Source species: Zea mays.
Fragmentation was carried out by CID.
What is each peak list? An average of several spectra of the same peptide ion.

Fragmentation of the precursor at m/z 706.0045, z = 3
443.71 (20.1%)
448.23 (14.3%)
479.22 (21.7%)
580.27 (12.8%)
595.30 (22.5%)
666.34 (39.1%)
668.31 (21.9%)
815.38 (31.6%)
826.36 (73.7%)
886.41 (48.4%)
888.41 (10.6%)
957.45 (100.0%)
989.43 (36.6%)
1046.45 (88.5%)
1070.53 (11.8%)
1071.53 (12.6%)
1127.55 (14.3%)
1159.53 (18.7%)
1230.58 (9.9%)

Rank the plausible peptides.
1. VLHSAC[Carbamidomethyl]FAALGYC[Carbamidomethyl]AFETAK: 0.99

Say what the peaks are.
mz,ion
443.71,b8++
448.23,y4
479.22,b9++
580.27,y10++
595.30,y5
666.34,y6
668.31,b6
815.38,b7
826.36,y7
886.41,b8
957.45,b9
989.43,y8
1046.45,y9
1070.53,b10
1071.53,b10 M+1
1127.55,b11
1159.53,y10
1230.58,y11

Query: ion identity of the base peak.
The m/z 957.45 peak is b9, meaning the first 9 residues (VLHSACFAA), charge 1+.